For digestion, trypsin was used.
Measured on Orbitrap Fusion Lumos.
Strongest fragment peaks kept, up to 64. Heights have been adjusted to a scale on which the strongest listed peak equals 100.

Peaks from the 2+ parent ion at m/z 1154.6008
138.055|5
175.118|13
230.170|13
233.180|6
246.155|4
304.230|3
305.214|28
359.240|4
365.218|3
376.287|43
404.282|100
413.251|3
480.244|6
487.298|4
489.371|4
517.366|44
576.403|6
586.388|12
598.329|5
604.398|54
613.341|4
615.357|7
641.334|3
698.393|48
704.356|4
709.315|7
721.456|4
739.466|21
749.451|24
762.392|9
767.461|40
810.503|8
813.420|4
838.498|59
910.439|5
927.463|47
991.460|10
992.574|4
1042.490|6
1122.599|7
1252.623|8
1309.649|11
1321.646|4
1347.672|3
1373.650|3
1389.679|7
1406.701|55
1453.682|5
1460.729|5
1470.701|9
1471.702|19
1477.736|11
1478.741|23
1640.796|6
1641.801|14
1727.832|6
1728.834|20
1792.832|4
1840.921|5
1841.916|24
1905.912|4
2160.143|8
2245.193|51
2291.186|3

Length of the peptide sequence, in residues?
Its length is 18 residues.

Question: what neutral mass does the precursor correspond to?
Neutral mass = 2 × (m/z − 1.00728) = 2307.187 Da.

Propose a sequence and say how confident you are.
(tmtpro)-VLSYAPGPLDNDM(ox)QQLAR (prob. 99%)

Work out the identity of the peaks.
175.118 → y1
246.155 → y2
305.214 → cleaved tag
359.240 → y3
365.218 → internal-PGPL
376.287 → a1
404.282 → b1
480.244 → internal-PGPLD
487.298 → y4
489.371 → a2
517.366 → b2
576.403 → a3
586.388 → b3-H2O
598.329 → y5-NH3
604.398 → b3
615.357 → y5
698.393 → y6-CH4SO
739.466 → a4
749.451 → b4-H2O
762.392 → y6
767.461 → b4
810.503 → a5
813.420 → y7-CH4SO
838.498 → b5
927.463 → y8-CH4SO
991.460 → y8
992.574 → b7
1042.490 → y9-CH4SO
1122.599 → prec-CH4SO++
1252.623 → y11-CH4SO
1309.649 → y12-CH4SO
1373.650 → y12
1406.701 → y13-CH4SO
1453.682 → y13-NH3
1470.701 → y13
1477.736 → y14-CH4SO
1640.796 → y15-CH4SO
1727.832 → y16-CH4SO
1840.921 → y17-CH4SO